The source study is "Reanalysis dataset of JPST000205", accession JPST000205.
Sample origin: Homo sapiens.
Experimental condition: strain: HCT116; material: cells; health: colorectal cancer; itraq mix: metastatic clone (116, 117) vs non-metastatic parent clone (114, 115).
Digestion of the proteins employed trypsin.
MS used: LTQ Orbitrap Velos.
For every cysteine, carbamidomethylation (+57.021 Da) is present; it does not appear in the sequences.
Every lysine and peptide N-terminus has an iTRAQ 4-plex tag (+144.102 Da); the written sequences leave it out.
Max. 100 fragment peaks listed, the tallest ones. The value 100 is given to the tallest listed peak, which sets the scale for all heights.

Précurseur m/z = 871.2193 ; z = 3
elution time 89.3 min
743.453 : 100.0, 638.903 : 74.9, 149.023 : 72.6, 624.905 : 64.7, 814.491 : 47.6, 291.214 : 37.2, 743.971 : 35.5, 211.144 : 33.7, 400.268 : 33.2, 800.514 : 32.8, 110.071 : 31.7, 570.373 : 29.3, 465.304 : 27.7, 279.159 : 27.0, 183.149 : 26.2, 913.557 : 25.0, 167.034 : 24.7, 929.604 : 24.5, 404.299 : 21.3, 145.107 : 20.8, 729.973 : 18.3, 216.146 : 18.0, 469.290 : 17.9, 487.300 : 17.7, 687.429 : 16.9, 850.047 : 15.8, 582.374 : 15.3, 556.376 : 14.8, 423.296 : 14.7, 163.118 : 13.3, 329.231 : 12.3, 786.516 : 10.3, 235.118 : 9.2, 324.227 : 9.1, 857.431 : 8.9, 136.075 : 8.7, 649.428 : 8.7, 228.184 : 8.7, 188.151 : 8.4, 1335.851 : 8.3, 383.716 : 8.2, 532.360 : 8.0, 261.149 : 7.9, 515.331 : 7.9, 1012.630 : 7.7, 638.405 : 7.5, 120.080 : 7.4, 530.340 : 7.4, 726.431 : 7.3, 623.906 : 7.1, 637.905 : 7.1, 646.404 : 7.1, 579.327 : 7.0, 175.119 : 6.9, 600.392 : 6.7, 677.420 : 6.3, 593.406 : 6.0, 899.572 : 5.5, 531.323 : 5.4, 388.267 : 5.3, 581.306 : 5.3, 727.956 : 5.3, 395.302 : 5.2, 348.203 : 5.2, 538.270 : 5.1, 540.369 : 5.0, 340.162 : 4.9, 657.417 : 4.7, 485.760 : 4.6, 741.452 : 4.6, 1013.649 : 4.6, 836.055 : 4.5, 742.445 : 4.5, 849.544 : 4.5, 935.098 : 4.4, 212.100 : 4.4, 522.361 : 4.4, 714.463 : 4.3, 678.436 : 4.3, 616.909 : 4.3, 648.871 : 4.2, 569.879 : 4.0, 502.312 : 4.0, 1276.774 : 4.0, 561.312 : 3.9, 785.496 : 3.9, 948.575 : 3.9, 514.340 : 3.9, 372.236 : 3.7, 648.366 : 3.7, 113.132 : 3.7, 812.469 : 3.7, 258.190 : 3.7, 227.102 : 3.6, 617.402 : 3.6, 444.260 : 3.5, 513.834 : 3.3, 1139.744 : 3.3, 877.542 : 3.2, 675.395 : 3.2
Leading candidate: ALASLGKPLHPLLVVAPNQLK, probability 99%
Mods: only the fixed ones
Formula: C114[13C]9H211N30[15N]3O28
Calculated monoisotopic mass: 2610.6314 Da
Precursor error: +1.8 ppm
Intensity explained: 62%
Taxon: Homo sapiens
Neutral mass: 2610.636 Da
Order taken from the database: G6-K7
What each peak is: 110.071 [H immonium]; 183.149 [PL-CO internal]; 188.151 [a1]; 211.144 [PL internal]; 216.146 [b1]; 235.118 [HP internal]; 291.214 [y1]; 324.227 [PLL internal]; 329.231 [b2]; 340.162 [PNQ internal]; 348.203 [PLH internal]; 372.236 [y5++]; 400.268 [b3]; 404.299 [y2]; 423.296 [PLLV internal]; 465.304 [b7++]; 469.290 [b4-H2O]; 487.300 [b4]; 513.834 [b8++]; 514.340 [b8++ iso1]; 515.331 [y3-NH3]; 522.361 [PLLVV internal]; 530.340 [SLGK internal]; 532.360 [y3]; 570.373 [b9++]; 582.374 [b5-H2O]; 593.406 [PLLVVA internal]; 600.392 [b5]; 638.903 [b10++]; 646.404 [y4]; 687.429 [b11++]; 726.431 [y5-NH3]; 743.453 [y5]; 743.971 [b12++]; 800.514 [b13++]; 814.491 [y6]; 850.047 [b14++]; 899.572 [b15++]; 913.557 [y7]; 929.604 [b7]; 935.098 [b16++]; 1012.630 [y8]; 1139.744 [b9]; 1335.851 [y11]